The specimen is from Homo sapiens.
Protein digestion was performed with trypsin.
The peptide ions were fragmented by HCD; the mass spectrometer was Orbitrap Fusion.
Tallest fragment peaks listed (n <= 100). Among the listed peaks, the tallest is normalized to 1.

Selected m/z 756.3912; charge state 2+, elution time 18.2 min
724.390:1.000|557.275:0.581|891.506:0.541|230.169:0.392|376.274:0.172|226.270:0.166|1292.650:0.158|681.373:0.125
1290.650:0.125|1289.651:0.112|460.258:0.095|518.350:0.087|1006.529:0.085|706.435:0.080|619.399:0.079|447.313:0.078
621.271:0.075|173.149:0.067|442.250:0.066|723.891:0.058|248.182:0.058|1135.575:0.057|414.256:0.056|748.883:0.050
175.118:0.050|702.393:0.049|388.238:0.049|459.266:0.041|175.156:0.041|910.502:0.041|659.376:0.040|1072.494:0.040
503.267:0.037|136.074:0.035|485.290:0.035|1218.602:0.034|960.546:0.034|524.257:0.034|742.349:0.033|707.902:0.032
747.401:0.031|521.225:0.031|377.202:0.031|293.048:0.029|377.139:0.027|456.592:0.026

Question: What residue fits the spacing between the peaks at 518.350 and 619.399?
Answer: The residue matching the gap of 101.049 is threonine (T), residue mass 101.048.

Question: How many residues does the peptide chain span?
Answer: A total of 10 residues.

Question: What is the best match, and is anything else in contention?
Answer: [+229.1629]-M[+15.9949]EN[+0.9840]GQSTAAK[+229.1629]
Estimated confidence: secure, 99%

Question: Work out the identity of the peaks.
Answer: 376.274 is y1, 447.313 is y2, 518.350 is y3, 619.399 is y4, 706.435 is y5, 891.506 is y7, 1006.529 is y8, 1135.575 is y9, 377.202 is b1, 621.271 is b3, 442.250 is b2-64, 557.275 is b3-64, 742.349 is b5-64, 724.390 is parent-64^2, 747.401 is parent-18^2, 230.169 is cleaved tag

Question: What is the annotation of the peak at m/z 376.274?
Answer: That peak, m/z 376.274, is y1: the last residue (K), charge 1+.

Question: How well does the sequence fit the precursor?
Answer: With a calculated m/z of 756.3924, the error comes to -1.6 ppm.

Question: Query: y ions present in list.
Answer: y1, y2, y3, y4, y5, y7, y8 and y9.

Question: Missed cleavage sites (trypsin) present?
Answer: No.